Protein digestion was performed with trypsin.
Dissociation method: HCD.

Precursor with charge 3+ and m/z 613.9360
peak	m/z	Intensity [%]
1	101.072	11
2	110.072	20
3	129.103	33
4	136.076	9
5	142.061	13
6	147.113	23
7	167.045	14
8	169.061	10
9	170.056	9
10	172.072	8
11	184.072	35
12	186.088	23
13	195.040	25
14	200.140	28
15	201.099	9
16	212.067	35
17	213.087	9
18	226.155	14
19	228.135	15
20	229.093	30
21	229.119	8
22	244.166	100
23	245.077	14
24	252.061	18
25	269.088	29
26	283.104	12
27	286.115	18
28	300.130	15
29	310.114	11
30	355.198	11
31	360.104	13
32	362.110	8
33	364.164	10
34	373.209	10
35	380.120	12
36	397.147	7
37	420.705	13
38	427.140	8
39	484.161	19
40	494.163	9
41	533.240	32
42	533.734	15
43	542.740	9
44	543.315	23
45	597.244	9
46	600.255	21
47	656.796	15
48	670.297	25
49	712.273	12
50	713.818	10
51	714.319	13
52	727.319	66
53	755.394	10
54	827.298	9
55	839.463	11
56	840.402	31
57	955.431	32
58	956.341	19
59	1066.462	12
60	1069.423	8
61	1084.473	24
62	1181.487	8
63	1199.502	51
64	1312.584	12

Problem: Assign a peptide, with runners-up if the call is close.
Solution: NNGQNLDEDLGHC(cam)EPK (high)

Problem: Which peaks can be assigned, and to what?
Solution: [(244.166, "y2"), (727.319, "y6"), (1199.502, "y10"), (212.067, "b2-17"), (129.103, "y1-18"), (533.240, "y4"), (955.431, "y8"), (840.402, "y7"), (229.093, "b2"), (269.088, "b3-17"), (200.140, "internal NL-28"), (670.297, "y5"), (1084.473, "y9"), (186.088, "internal GQ"), (147.113, "y1"), (600.255, "y10^2"), (110.072, "imm(H)"), (484.161, "internal GHC(cam)E"), (286.115, "b3"), (656.796, "y11^2"), (533.734, "y9-18^2"), (300.130, "internal NGQ"), (228.135, "internal NL"), (226.155, "y2-18"), (245.077, "internal DE"), (714.319, "y12^2+i"), (420.705, "y7^2"), (360.104, "internal DED"), (1312.584, "y11"), (1066.462, "y9-18"), (101.072, "imm(Q)"), (355.198, "y3-18"), (713.818, "y12^2"), (364.164, "y6^2"), (373.209, "y3"), (201.099, "a2"), (542.740, "y9^2"), (427.140, "internal HC(cam)E"), (229.119, "internal LD"), (1181.487, "y10-18"), (172.072, "internal NG"), (397.147, "b4-17")]

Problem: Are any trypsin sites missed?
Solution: None.

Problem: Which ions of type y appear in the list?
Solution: y1, y2, y3, y4, y5, y6, y7, y8, y9, y10, y11 and y12.

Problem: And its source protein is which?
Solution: GrpE protein homolog 1, mitochondrial (Grpel1, Q99LP6), residues 35 to 50.